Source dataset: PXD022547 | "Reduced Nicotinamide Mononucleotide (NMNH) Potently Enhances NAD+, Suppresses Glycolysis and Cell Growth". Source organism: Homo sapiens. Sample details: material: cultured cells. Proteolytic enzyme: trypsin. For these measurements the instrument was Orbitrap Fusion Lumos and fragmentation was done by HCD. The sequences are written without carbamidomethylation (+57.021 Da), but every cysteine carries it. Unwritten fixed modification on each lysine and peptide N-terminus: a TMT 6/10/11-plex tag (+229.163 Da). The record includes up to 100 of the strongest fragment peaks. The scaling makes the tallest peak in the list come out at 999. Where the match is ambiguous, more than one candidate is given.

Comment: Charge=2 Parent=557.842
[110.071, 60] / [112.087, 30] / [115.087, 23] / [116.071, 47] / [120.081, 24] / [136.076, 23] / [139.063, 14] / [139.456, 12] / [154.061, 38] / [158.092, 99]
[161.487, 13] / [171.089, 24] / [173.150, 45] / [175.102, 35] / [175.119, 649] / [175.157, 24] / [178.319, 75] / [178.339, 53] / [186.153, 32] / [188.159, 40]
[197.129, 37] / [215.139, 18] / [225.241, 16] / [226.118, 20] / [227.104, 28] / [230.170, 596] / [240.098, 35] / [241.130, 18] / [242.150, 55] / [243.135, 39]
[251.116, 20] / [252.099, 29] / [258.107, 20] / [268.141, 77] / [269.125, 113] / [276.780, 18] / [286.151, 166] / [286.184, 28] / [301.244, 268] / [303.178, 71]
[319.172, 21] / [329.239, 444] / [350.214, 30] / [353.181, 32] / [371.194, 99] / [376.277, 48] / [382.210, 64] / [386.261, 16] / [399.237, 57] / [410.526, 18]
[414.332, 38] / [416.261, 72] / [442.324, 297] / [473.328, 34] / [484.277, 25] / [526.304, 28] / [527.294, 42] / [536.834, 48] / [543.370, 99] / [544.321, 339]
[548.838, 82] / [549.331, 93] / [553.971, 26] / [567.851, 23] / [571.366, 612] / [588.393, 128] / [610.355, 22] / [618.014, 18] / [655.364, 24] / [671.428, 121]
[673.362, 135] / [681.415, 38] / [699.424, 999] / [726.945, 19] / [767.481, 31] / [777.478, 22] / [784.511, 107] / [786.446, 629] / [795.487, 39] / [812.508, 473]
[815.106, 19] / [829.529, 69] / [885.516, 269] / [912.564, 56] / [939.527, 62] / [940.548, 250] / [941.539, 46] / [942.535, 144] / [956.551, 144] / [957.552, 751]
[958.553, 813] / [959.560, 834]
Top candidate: VLEQLQR
How sure: 0.99
Formula: C46[13C]4H88N13[15N]O14 | Explained intensity: 58% | Taxon: Homo sapiens | Observed mass: 1113.669 Da | Order not shown by the fragments: none
Fragment matches:
- y(1), 175.119
- y(2), 303.178
- y(3), 416.261
- y(4), 544.321
- y(5), 673.362
- y(6), 786.446
- b(1), 329.239
- b(2), 442.324
- b(3), 571.366
- b(4), 699.424
- b(5), 812.508
- y(1)-NH3, 158.092
- y(2)-NH3, 286.151
- y(3)-NH3, 399.237
- y(4)-NH3, 527.294
- b(4)-H2O, 681.415
- b(5)-NH3, 795.487
- a(1), 301.244
- a(2), 414.332
- a(3), 543.370
- a(4), 671.428
- a(5), 784.511
- parent-H2O^2, 548.838
- parent-NH3^2, 549.331
- int LE-CO, 215.139
- int EQ-H2O, 240.098
- int QL, 242.150
- int LE, 243.135
- int EQ, 258.107
- int LEQ-H2O, 353.181
- int LEQ, 371.194
- int LEQL, 484.277
- immonium R-NH3, 112.087
- whole tag, 230.170